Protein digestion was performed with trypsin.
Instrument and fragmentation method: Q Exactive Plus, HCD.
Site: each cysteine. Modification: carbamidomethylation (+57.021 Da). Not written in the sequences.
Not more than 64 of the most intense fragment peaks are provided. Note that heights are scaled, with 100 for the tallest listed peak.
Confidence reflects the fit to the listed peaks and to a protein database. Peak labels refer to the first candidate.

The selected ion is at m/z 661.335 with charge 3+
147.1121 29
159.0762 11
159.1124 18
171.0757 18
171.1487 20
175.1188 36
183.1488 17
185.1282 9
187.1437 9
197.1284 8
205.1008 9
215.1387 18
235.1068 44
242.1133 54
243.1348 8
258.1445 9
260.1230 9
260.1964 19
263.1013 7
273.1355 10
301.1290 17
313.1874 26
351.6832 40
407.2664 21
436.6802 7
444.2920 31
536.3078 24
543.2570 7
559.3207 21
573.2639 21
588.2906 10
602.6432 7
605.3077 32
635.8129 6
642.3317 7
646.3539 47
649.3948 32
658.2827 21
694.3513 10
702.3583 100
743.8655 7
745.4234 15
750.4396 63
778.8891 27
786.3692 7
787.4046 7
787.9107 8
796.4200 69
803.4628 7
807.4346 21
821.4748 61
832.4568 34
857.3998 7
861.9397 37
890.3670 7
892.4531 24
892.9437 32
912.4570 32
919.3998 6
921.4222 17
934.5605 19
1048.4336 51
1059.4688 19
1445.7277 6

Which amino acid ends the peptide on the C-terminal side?
Lysine, K.

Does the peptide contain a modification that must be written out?
The answer is no.

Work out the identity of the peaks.
- y1 +K, 147.1121
- y2 +L, 260.1964
- y3 +F, 407.2664
- y4 +E, 536.3078
- y5 +L, 649.3948
- y6 +T, 750.4396
- y7 +A, 821.4748
- y8 +L, 934.5605
- y14^2, 796.4200
- y15^2 +M, 861.9397
- y16^2 +T, 912.4570
- b2 +AS, 159.0762
- b3 +T, 260.1230
- b9, 919.3998
- b10 +E, 1048.4336
- y7-H2O, 803.4628
- y14-H2O^2, 787.4046
- y14-NH3^2, 787.9107
- b3-H2O, 242.1133
- internal-LA, 185.1282
- internal-TL-CO, 187.1437
- internal-TL-H2O, 197.1284
- internal-TL, 215.1387
- internal-EL, 243.1348

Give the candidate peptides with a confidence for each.
ASTMGDREAELATLEFLK
Est. probability: 99%

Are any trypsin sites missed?
Yes: after R7 (1 in all).

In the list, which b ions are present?
b2, b3, b9 and b10.

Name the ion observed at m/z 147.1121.
The peak at m/z 147.1121 is y1: the last residue (K), charge 1+.